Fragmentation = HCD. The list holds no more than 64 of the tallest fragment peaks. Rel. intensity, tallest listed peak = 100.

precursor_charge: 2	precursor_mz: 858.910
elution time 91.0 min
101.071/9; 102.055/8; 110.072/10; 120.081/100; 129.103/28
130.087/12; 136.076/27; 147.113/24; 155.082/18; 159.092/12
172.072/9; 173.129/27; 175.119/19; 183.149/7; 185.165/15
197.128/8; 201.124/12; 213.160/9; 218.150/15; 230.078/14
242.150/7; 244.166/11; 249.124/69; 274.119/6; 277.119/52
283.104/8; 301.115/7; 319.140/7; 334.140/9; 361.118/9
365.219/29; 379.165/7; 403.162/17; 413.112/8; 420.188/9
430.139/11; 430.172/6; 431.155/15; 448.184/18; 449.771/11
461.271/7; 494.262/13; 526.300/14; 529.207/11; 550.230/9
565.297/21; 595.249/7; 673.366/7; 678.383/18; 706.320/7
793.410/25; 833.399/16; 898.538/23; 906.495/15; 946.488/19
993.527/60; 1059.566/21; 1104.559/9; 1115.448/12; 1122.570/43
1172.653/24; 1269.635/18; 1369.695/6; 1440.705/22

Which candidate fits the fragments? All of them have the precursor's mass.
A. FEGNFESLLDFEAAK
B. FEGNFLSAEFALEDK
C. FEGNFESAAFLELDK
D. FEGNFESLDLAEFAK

Pick D, FEGNFESLDLAEFAK.

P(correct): 99%
Assignments: 147.113 is y1; 218.150 is y2; 365.219 is y3; 494.262 is y4; 565.297 is y5; 678.383 is y6; 793.410 is y7; 906.495 is y8; 993.527 is y9; 1122.570 is y10; 1269.635 is y11; 1440.705 is y13; 277.119 is b2; 334.140 is b3; 448.184 is b4; 595.249 is b5; 129.103 is y1-H2O; 130.087 is y1-NH3; 201.124 is y2-NH3; 1104.559 is y10-H2O; 430.172 is b4-H2O; 431.155 is b4-NH3; 249.124 is a2; 420.188 is a4; 172.072 is internal GN; 283.104 is internal EGN-H2O; 301.115 is internal EGN; 319.140 is internal GNF; 102.055 is E immonium; 120.081 is F immonium